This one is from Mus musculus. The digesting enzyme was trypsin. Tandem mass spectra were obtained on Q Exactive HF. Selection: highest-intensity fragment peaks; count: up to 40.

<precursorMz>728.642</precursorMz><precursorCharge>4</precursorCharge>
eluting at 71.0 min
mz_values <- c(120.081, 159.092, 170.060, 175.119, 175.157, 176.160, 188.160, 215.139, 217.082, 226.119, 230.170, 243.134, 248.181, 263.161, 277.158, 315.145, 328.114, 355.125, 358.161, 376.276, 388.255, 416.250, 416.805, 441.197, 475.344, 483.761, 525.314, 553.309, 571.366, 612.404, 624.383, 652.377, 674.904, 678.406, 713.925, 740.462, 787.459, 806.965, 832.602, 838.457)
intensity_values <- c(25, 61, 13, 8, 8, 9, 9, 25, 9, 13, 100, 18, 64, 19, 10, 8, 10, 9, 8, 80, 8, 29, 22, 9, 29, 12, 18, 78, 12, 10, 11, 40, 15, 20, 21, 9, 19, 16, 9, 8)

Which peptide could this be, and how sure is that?
[+229.1629]-WHVWQQDEPQSQWDK[+229.1629]VK[+229.1629] (confidence 99%)

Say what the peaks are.
376.276: y1 +K[+229.1629]; 475.344: y2 +V; 832.602: y3 +K[+229.1629]; 416.805: y3^2; 674.904: y7^2; 787.459: y9^2 +PQ; 525.314: y9^3; 416.250: b1 +[+229.1629]-W; 553.309: b2 +H; 277.158: b2^2; 652.377: b3 +V; 838.457: b4 +W; 483.761: b5^2 +Q; 388.255: a1; 624.383: a3; 226.119: internal PQ; 315.145: internal WQ; 159.092: immonium W; 230.170: tag ion